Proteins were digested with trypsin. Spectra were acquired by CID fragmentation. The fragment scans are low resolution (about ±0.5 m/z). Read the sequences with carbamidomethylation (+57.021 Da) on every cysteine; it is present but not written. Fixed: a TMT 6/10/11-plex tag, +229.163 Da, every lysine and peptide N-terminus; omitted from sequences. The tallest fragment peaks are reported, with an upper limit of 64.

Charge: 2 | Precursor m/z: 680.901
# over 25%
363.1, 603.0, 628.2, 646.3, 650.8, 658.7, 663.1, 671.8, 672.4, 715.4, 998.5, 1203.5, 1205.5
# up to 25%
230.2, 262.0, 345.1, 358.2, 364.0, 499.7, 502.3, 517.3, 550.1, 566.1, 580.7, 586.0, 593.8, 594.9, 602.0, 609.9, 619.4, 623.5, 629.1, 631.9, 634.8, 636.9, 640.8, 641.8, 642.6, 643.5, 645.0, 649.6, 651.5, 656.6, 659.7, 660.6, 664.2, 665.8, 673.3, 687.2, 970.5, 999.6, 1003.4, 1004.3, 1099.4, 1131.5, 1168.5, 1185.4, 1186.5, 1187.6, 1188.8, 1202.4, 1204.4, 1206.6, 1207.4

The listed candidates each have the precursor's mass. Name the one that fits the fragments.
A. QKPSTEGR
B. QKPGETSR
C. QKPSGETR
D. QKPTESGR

Which one? B, QKPGETSR.

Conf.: 90%
Fragment ions:
ion	m/z
precursor-H2O²⁺	671.8
y_6	646.3
b_2	715.4
b_5	998.5
y_3	363.1
b_1	358.2
y_7	1003.4
b_7	1186.5
y_7²⁺	502.3
b_7²⁺	593.8
b_5²⁺	499.7
b_7 isotope	1187.6
y_3 isotope	364.0
b_5 isotope	999.6
y_7 isotope	1004.3
b_6	1099.4
a_5	970.5
y_3-H2O	345.1
b_7-H2O	1168.5
y_2	262.0